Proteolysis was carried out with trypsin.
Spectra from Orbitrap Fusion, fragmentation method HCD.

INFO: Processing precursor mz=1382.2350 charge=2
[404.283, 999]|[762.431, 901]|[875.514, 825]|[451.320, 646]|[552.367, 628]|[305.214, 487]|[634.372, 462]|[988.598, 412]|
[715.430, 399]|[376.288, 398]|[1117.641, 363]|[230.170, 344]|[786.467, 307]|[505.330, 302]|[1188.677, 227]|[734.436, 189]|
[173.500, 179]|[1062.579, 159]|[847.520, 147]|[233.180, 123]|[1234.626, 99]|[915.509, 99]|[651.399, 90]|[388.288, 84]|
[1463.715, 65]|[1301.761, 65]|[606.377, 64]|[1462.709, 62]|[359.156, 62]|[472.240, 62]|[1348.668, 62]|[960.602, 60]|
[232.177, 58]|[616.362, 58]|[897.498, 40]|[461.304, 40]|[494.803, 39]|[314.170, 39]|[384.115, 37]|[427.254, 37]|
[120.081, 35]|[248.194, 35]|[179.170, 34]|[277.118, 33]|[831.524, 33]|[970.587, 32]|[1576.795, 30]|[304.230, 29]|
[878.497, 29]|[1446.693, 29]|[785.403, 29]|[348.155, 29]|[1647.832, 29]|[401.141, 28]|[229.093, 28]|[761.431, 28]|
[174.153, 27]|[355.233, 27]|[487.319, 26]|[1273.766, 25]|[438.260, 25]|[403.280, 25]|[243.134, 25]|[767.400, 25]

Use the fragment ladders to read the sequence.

The precursor sits at m/z 1382.2350 with charge 2+, so the neutral mass is 2762.455 Da.

From the C-terminus, the y series, with water plus one proton (19.018) as its origin:
y1 451.320: +432.302 = K(+304.21)
y2 552.367: +101.047 = T
y3 715.430: +163.063 = Y
y4 786.467: +71.037 = A
y5 915.509: +129.042 = E
y6 1062.579: +147.070 = F
y8 1234.626: +172.047 = perhaps D + G (order unknown)
y9 1348.668: +114.042 = N
y10 1462.709: +114.041 = N
Taking the last y ion from MH+ leaves 1300.75 = a stretch that the mass alone does not identify

b series | from N-terminus | start H+ (1.007):
b1 404.283: +403.276 = V with the terminal +304.21
b2 505.330: +101.047 = T
b3 634.372: +129.042 = E
b4 762.431: +128.059 = Q
b5 875.514: +113.083 = L/I
b6 988.598: +113.084 = L/I
b7 1117.641: +129.043 = E
b8 1188.677: +71.036 = A
b9 1301.761: +113.084 = L/I

Result: [TMTpro]-VTEQLLEALNN<172.047>FEAYTK[TMTpro], incomplete where a mass is shown. L is written for L/I.

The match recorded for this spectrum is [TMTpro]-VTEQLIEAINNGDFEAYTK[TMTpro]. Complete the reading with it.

GD weighs 172.048, for the gap of 172.047.
Total: 2762.462 Da calculated, 2762.455 Da from the precursor.

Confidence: confident
Peak assignments: 120.081 Imm-F, 229.093 int. NN, 243.134 int. IE, 277.118 int. FE, 305.214 tag ion, 314.170 int. IEA, 348.155 int. FEA, 355.233 int. QLI, 359.156 int. TEQ, 376.288 a1, 401.141 int. NNGD, 404.283 b1, 427.254 int. LIEA, 451.320 y1, 472.240 int. TEQL, 487.319 b2-H2O, 505.330 b2, 552.367 y2, 606.377 a3, 616.362 b3-H2O, 634.372 b3, 715.430 y3, 734.436 a4, 762.431 b4, 786.467 y4, 847.520 a5, 875.514 b5, 897.498 y5-H2O, 915.509 y5, 960.602 a6, 970.587 b6-H2O, 988.598 b6, 1062.579 y6, 1117.641 b7, 1188.677 b8, 1234.626 y8, 1273.766 a9, 1301.761 b9, 1348.668 y9, 1462.709 y10, 1463.715 y10 iso1